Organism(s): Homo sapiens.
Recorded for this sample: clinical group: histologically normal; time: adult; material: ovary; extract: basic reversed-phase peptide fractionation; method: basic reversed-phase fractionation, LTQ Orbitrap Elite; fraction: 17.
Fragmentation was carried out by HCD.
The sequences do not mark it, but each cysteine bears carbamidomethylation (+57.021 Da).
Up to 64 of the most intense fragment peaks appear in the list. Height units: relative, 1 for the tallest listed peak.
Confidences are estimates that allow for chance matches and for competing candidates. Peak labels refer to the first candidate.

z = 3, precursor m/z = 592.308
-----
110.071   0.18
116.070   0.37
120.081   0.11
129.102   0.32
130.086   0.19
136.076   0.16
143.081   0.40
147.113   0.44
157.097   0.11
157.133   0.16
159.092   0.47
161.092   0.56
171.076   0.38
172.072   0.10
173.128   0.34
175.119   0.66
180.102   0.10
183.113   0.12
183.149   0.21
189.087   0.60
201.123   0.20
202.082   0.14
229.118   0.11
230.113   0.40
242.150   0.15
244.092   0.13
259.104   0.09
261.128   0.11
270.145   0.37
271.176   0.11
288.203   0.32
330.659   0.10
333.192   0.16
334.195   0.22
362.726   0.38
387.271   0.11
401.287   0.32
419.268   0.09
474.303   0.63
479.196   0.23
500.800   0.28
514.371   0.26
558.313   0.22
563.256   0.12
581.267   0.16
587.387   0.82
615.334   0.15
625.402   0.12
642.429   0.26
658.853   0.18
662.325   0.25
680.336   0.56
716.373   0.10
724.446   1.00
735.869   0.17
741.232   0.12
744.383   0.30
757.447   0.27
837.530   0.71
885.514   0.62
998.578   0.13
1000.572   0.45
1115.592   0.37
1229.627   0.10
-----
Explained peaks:
| m/z | ion |
|---|---|
| 175.12 | y1 +R |
| 288.20 | y2 +L |
| 387.27 | y3 +V |
| 474.30 | y4 +S |
| 587.39 | y5 +L |
| 724.45 | y6 +H |
| 362.73 | y6++ |
| 837.53 | y7 +L |
| 419.27 | y7++ |
| 500.80 | y8++ +Y |
| 558.31 | y9++ +N[+0.9840] |
| 615.33 | y10++ +N |
| 658.85 | y11++ +S |
| 744.38 | y13++ +GN |
| 189.09 | b2 +ST |
| 271.18 | y2-NH3 |
| 735.87 | y13-NH3++ |
| 171.08 | b2-H2O |
| 270.15 | b3-H2O |
| 161.09 | a2 |
| 129.10 | int. VG-CO |
| 157.10 | int. VG |
| 172.07 | int. GN |
| 173.13 | int. TV-CO |
| 183.11 | int. TV-H2O |
| 201.12 | int. TV |
| 202.08 | int. NS |
| 259.10 | int. GNS |
| 110.07 | imm H |
| 136.08 | imm Y |
Leading candidate: STVGNSNN[+0.9840]YLHLSVLR, good, 90%; alternatively STVGNSN[+0.9840]NYLHLSVLR, speculative, 10%
Cleavages seen: 13 of 15; Neutral mass: 1773.902 Da